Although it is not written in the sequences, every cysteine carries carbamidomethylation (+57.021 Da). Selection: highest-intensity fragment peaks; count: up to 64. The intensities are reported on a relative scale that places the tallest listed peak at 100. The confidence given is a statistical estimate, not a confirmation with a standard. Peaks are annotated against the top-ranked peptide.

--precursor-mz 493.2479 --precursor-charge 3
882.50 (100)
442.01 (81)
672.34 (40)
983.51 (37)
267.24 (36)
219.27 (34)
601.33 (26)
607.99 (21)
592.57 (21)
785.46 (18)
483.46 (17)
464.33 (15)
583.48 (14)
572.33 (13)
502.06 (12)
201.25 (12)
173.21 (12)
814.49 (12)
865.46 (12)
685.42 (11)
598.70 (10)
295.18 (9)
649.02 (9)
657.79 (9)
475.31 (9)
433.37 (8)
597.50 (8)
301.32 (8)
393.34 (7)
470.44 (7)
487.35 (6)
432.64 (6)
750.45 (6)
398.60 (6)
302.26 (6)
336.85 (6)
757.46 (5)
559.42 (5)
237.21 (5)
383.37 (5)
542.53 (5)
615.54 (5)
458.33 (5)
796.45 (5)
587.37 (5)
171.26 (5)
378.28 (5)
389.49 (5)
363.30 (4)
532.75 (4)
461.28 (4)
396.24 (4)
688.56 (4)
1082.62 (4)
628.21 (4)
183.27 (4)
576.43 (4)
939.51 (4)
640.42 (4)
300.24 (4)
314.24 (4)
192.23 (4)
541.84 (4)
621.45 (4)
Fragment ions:
ion	m/z
y3	363.30
y4	464.33
y5	601.33
y5²⁺	301.32
y6	672.34
y6²⁺	336.85
y7	785.46
y7²⁺	393.34
y8	882.50
y8²⁺	442.01
y9	983.51
y10	1082.62
y10²⁺	541.84
y11²⁺	592.57
y12²⁺	657.79
b2	295.18
b3	396.24
y8-NH3	865.46
y9-H2O²⁺	483.46
y11-H2O²⁺	583.48
y12-H2O²⁺	649.02
b3-H2O	378.28
a2	267.24
Interpretation: YMTVTPIAHTMGR
Confidence in the match: 0.99
Not ruled out: none
Formula: C64H104N18O18S2
Calculated mass: 1476.7217 Da
Mass error: +0.1 ppm
Intensity explained: 62%
Cleavages seen: 10 of 12
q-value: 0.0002
Neutral mass: 1476.722 Da

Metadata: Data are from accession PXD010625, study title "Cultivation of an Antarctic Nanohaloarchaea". Sample conditions: run type: fraction series; organism: Candidatus Nanohaloarchaeum antarcticus with Halorubrum lacusprofundi (enrichment co-culture); material: cells (whole cell protein extract); extract: SDS-PAGE gel slice, in-gel trypsin digest; fraction: gel slice below 52 kDa. For digestion, trypsin was used. Analysis was carried out on Orbitrap Fusion Lumos. Low-resolution MS/MS; allow 0.5 m/z on fragment masses.